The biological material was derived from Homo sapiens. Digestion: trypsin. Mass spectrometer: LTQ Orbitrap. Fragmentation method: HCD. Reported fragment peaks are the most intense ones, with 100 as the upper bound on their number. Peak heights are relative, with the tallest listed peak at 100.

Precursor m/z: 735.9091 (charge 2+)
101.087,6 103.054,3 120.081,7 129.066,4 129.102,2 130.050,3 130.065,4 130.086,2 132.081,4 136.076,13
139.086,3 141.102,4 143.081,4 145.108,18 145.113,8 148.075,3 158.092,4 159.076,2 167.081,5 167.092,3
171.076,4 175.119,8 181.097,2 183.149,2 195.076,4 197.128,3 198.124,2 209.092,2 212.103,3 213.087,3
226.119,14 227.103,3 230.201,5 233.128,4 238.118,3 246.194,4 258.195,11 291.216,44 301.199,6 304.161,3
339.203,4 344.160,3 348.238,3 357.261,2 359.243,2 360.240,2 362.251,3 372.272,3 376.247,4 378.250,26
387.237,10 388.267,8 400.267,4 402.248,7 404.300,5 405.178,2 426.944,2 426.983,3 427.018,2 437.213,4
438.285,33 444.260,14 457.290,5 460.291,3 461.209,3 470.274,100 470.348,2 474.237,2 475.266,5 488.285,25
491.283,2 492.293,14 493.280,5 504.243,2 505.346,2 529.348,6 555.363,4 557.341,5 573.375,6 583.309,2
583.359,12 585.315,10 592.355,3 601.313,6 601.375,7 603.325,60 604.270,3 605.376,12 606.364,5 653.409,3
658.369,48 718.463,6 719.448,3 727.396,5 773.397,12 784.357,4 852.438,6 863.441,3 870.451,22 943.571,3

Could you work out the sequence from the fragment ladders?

The precursor, m/z 735.9091 with charge state 2+, has neutral mass 1469.804 Da.

y ions in order from the C-terminus, measured from water plus a proton (19.018):
y1 291.216: +272.198 = K(+144.10)
y2 438.285: +147.069 = F
y4 658.369: +220.084 = maybe G + Y; order not shown
y5 773.397: +115.028 = perhaps D
y6 870.451: +97.054 = P
Beyond the last y ion, up to the whole peptide (MH+): 600.36 = residues not identified by this step

Stepping through the b ions from the N-terminus, beginning from a proton (1.007):
b1 258.195: +257.188 = L/I with the terminal +144.10
b2 387.237: +129.042 = E
b3 488.285: +101.048 = T
b4 601.375: +113.090 = L/I

These steps get as far as [iTRAQ4plex]-LETLP[115.028 Da][220.084 Da]FK[iTRAQ4plex], leaving the gaps open. L = Leu or Ile.

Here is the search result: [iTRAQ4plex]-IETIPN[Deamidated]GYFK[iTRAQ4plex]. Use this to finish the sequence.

115.028 Da is N[Deamidated], whose residues add up to 115.027.
220.084 Da is GY, whose residues add up to 220.085.
Calculated mass 1469.801 Da; observed 1469.804 Da.

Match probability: 99%
Peak annotations:
291.22: y1
438.29: y2
658.37: y4
773.40: y5
870.45: y6
258.20: b1
387.24: b2
488.29: b3
601.38: b4
470.27: b3-H2O
583.36: b4-H2O
230.20: a1
359.24: a2
460.29: a3
573.38: a4
727.40: parent-NH3^2
213.09: int(PN[Deamidated])
120.08: immonium F
136.08: immonium Y
145.11: cleaved tag